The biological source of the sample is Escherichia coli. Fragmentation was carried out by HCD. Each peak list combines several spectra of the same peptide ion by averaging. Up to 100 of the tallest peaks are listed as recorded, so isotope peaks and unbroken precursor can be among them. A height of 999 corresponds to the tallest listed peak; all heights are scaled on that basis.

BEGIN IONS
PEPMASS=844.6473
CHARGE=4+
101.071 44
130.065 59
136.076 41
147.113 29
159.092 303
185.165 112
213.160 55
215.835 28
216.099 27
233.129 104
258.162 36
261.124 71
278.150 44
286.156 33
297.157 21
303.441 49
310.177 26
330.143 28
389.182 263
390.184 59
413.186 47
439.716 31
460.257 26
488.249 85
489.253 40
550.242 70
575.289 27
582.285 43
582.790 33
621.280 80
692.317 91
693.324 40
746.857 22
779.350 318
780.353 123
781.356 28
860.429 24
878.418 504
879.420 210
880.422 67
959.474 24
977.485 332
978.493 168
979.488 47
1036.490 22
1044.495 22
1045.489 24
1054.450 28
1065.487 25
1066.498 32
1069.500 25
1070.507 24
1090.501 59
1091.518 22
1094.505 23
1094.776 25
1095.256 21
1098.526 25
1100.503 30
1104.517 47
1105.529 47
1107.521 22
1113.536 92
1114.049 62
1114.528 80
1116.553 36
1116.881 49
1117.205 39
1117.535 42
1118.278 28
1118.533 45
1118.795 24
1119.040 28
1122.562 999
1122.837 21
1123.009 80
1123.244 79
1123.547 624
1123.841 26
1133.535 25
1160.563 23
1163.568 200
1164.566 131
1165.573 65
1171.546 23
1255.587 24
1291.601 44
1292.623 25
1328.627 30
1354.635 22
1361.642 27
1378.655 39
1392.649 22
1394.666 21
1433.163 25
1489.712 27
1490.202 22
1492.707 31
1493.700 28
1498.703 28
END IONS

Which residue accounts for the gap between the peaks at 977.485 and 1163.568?
Subtraction gives 186.083, which matches the residue mass of tryptophan (W) (186.079).

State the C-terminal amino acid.
Residue: lysine (K).

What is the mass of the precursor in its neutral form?
By the relation M = (m/z − 1.00728) × 4, M is 3374.560 Da.

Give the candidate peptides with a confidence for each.
YQVSLNSGYHFC[+57.0215]GGSLINSQWVVSAAHCYK
ID confidence: very strong, 99%

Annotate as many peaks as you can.
imm. Q = 101.071, imm. Y = 136.076, y1 = 147.113, imm. W = 159.092, y2 = 310.177, internal NSQ = 330.143, y3 = 413.186, y8^2 = 439.716, y4 = 550.242, y10^2 = 582.285, y10^2 M+1 = 582.790, y5 = 621.280, y6 = 692.317, y6 M+1 = 693.324, y13^2 = 746.857, y7 = 779.350, y7 M+1 = 780.353, y7 M+2 = 781.356, y8 = 878.418, y8 M+1 = 879.420, y8 M+2 = 880.422, y9-H2O = 959.474, y9 = 977.485, y9 M+1 = 978.493, y9 M+2 = 979.488, y10 = 1163.568, y10 M+1 = 1164.566, y10 M+2 = 1165.573, y22-NH3^2 = 1255.587, y12-NH3 = 1361.642, y12 = 1378.655, y13 = 1492.707, y13 M+1 = 1493.700

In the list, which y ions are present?
y1, y2, y3, y4, y5, y6, y7, y8, y9, y10, y12 and y13.

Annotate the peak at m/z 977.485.
m/z 977.485, ion y9, the last 9 residues (VVSAAHCYK), charge 1+.